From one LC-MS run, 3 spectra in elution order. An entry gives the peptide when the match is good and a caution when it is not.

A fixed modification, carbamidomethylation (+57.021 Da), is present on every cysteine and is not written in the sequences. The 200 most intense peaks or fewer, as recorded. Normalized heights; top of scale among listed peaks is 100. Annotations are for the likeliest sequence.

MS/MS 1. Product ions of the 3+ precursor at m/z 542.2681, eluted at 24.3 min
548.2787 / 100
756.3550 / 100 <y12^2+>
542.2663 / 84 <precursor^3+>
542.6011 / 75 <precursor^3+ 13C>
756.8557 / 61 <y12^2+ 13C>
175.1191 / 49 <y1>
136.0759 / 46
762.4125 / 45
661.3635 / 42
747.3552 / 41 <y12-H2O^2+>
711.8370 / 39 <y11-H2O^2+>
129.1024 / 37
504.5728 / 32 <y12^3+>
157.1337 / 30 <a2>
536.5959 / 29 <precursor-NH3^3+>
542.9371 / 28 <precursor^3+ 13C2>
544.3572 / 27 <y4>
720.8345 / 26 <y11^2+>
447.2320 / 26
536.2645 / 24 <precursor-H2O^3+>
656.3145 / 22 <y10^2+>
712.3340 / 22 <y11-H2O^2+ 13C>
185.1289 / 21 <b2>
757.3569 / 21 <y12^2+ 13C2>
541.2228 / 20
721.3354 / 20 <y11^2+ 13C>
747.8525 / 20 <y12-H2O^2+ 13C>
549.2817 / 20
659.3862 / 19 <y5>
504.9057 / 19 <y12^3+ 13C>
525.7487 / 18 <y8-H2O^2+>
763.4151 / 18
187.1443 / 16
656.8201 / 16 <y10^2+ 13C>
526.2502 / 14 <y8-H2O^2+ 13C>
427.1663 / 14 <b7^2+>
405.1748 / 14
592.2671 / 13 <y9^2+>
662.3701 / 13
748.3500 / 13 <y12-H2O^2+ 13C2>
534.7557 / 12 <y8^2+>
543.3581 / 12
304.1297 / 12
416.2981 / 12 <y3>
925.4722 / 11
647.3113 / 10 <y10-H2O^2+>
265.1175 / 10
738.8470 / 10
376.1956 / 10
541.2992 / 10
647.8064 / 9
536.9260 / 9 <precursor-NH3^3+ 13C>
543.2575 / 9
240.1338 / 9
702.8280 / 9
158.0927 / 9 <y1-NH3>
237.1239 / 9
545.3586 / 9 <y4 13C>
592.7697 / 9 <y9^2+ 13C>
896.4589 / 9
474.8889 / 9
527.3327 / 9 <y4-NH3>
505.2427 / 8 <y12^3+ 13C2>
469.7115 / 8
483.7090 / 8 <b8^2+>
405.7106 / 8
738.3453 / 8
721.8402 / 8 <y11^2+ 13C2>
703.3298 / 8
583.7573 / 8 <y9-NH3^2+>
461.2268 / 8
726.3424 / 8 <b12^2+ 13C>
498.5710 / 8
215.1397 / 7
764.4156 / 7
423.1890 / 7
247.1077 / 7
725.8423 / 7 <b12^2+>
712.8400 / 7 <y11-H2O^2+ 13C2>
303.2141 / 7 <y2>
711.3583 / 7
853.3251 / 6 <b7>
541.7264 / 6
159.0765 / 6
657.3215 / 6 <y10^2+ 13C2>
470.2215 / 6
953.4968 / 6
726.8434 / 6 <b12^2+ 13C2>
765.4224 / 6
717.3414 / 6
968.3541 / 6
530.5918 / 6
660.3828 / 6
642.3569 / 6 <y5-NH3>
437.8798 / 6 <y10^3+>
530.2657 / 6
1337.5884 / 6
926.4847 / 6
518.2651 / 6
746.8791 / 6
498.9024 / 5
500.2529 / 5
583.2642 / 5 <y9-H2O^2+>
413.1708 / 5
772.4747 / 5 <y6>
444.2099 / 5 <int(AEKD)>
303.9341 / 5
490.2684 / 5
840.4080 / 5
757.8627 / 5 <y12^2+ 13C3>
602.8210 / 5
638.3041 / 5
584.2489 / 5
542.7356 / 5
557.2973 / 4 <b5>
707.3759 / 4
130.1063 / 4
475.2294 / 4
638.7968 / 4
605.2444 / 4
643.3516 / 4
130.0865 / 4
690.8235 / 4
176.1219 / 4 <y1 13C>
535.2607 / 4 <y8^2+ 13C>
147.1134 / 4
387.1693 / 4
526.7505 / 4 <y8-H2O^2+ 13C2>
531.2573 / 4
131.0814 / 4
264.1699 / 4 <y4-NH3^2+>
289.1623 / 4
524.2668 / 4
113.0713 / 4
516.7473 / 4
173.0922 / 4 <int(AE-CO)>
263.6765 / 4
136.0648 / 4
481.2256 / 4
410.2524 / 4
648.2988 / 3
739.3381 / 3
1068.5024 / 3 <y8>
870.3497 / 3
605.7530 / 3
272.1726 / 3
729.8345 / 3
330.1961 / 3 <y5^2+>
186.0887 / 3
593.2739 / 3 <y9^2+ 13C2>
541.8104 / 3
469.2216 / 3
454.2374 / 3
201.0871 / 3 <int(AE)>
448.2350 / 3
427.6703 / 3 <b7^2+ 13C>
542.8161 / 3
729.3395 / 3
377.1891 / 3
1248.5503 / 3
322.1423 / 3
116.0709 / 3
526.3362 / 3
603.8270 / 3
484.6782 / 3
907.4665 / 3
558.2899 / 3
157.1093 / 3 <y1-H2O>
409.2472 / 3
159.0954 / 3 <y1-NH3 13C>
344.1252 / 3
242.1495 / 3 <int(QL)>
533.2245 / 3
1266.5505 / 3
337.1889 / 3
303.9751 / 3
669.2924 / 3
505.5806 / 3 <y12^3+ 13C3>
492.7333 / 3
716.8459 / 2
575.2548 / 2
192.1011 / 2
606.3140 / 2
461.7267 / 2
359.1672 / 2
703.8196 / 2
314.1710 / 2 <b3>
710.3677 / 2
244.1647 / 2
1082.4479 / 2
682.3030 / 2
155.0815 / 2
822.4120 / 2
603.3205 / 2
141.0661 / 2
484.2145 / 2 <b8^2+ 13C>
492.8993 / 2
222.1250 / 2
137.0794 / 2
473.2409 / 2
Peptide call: IAEKDEEIDQLKR with a calcium ion in place of two protons (+37.947 Da); the site is not settled, 0.90

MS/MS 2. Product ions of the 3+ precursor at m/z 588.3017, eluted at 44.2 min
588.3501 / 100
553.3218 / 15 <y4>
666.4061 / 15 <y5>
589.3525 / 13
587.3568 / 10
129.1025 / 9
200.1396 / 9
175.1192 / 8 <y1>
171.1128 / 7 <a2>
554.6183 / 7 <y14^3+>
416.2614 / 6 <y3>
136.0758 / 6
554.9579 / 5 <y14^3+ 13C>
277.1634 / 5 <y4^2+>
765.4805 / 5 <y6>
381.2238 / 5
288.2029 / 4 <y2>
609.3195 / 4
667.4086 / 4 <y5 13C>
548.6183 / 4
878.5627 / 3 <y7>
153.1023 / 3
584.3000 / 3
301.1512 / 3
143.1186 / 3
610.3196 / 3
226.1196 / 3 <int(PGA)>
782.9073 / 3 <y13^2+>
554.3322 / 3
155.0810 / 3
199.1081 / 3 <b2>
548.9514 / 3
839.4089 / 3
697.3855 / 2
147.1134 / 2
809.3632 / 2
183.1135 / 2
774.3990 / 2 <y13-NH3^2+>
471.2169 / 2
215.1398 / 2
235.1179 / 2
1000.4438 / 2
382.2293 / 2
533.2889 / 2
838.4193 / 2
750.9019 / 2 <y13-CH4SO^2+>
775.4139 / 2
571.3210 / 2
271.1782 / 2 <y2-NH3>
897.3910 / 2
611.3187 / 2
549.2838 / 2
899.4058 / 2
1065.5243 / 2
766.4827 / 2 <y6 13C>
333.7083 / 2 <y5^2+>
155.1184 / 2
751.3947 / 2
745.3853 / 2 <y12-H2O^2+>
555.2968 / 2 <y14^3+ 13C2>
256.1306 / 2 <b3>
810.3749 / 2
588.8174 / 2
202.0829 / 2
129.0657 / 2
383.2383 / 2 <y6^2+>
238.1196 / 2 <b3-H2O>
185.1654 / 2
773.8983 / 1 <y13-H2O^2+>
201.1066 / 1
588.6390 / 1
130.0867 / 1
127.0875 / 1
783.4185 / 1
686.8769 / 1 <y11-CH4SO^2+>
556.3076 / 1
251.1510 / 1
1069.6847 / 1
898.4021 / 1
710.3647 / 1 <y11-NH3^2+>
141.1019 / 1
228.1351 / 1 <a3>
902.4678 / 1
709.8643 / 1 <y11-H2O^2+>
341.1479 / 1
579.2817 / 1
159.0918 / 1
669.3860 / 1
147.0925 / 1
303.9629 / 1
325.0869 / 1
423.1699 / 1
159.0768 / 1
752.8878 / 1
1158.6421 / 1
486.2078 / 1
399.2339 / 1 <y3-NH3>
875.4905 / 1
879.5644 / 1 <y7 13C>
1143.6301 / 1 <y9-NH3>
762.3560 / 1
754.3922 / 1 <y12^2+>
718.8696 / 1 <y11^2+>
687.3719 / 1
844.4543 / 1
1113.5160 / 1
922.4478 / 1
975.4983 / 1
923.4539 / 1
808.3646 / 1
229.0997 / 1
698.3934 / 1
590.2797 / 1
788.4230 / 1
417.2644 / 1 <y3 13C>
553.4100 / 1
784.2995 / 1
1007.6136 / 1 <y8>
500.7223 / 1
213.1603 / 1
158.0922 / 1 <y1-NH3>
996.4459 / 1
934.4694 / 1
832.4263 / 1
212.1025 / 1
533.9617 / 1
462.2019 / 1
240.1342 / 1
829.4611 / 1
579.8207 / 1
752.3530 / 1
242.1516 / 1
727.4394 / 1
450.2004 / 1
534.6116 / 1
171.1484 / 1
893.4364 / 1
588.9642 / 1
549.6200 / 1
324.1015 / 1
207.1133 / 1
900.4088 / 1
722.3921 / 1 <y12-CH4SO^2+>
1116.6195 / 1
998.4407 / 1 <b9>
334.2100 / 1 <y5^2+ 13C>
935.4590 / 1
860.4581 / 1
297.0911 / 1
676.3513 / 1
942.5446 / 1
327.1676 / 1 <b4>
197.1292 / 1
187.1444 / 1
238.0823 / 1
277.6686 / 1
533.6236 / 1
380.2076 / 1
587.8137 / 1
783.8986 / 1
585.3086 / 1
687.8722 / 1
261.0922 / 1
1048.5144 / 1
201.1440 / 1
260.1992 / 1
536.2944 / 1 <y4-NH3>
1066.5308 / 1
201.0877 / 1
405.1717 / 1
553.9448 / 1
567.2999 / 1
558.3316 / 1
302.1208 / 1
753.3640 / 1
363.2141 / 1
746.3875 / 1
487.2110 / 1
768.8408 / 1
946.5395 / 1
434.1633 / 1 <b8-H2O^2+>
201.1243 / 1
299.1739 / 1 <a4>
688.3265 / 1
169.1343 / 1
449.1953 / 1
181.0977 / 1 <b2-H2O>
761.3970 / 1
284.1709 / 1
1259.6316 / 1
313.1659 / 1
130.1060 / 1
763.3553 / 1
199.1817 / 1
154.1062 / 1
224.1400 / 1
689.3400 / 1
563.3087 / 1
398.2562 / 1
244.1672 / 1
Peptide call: TPGAM[Oxidation]EH[Oxidation]ELVLHQLR, 0.75 or anything else, 0.25

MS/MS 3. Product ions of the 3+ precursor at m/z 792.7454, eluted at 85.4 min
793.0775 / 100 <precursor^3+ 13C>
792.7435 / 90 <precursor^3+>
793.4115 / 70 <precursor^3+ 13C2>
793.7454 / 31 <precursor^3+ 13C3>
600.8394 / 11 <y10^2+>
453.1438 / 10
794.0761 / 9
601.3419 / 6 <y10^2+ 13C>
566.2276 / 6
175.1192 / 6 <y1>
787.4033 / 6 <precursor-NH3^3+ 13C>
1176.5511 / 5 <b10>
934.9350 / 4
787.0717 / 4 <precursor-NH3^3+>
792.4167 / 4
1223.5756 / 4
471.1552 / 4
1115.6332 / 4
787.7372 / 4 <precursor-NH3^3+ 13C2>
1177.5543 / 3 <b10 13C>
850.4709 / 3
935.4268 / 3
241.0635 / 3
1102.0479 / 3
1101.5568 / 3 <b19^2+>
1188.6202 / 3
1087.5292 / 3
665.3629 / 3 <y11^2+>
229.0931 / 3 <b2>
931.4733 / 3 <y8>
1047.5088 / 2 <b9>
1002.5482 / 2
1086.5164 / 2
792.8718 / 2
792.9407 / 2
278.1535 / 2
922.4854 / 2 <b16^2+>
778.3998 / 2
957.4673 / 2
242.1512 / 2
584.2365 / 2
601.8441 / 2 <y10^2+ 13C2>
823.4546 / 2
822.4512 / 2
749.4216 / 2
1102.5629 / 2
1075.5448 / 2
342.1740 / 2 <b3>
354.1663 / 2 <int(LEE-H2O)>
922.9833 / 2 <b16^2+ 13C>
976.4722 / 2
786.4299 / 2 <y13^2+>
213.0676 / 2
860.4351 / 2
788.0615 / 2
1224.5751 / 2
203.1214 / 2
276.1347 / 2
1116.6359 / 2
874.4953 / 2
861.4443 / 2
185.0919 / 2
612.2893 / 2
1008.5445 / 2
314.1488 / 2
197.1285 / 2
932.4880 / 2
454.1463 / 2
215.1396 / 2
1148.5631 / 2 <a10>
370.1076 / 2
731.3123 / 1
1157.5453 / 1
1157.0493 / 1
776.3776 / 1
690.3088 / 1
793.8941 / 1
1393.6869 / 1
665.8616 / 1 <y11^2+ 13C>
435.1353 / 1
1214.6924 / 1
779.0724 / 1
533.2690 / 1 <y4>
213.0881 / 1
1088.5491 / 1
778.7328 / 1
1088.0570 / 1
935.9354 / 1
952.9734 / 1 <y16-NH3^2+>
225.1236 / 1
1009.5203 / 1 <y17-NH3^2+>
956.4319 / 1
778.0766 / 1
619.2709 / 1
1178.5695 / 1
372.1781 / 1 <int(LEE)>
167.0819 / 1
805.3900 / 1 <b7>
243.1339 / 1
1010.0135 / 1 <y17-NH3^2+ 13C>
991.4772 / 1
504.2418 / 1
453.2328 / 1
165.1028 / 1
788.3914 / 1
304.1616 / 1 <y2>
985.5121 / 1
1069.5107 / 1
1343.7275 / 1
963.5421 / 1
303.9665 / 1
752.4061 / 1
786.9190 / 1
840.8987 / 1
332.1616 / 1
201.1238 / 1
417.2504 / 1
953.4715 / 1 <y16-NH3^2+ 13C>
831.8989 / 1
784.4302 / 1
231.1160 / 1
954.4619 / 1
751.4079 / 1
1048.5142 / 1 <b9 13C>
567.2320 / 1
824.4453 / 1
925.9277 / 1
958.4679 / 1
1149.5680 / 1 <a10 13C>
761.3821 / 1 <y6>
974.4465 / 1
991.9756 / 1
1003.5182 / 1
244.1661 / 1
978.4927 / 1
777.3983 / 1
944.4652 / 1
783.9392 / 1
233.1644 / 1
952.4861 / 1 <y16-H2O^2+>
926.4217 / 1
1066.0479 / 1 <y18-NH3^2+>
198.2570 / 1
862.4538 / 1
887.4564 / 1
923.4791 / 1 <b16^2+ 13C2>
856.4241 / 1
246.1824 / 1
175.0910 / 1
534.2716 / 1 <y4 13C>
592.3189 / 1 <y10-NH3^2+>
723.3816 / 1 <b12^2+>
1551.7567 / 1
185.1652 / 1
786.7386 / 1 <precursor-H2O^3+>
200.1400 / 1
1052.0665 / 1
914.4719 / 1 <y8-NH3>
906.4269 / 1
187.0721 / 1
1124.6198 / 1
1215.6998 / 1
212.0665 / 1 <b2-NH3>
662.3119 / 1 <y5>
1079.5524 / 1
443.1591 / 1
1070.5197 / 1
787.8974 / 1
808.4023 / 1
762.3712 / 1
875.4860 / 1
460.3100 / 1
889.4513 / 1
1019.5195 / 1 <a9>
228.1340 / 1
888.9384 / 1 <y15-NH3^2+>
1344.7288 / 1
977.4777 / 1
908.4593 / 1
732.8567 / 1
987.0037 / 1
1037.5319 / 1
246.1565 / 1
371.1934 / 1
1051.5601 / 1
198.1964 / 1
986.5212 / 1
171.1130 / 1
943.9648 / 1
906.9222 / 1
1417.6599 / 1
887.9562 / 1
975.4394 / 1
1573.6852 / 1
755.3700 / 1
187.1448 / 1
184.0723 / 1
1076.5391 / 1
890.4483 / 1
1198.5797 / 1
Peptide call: NNLLQAELEELRAVVEQTER + a sodium ion in place of a proton (+21.982 Da) (site open), 0.90

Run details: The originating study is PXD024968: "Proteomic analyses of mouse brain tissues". Organism(s): Mus musculus. Digestion was done with trypsin. Acquisition details: instrument Q Exactive HF, fragmentation HCD.